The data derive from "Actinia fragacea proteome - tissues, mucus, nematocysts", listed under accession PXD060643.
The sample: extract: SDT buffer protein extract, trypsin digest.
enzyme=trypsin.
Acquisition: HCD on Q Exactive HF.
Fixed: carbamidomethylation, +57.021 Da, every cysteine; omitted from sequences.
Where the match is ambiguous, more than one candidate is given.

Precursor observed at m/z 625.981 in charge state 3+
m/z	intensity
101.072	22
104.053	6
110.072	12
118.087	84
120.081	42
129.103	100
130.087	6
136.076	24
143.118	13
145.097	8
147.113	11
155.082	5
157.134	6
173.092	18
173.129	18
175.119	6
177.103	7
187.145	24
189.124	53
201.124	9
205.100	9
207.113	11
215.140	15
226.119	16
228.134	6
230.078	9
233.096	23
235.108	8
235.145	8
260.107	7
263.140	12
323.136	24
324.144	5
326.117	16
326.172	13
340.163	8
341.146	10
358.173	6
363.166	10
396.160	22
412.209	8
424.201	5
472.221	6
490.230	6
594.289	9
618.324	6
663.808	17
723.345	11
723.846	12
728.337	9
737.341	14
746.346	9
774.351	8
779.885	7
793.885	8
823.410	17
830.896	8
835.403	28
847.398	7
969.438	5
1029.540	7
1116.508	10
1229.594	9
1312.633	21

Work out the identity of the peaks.
mz,ion
118.087,y1
189.124,y2
1029.540,y10
230.078,b2
358.173,b3
746.346,b7
847.398,b8
424.201,b8²⁺
663.808,b13²⁺
737.341,b14²⁺
793.885,b15²⁺
340.163,b3-H2O
341.146,b3-NH3
728.337,b7-H2O
835.403,b16-H2O²⁺
490.230,PGSFT internal
110.072,Imm-H
120.081,Imm-F

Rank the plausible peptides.
DNKPGSFTPTSHGFLTAV
Chance of being right: 0.99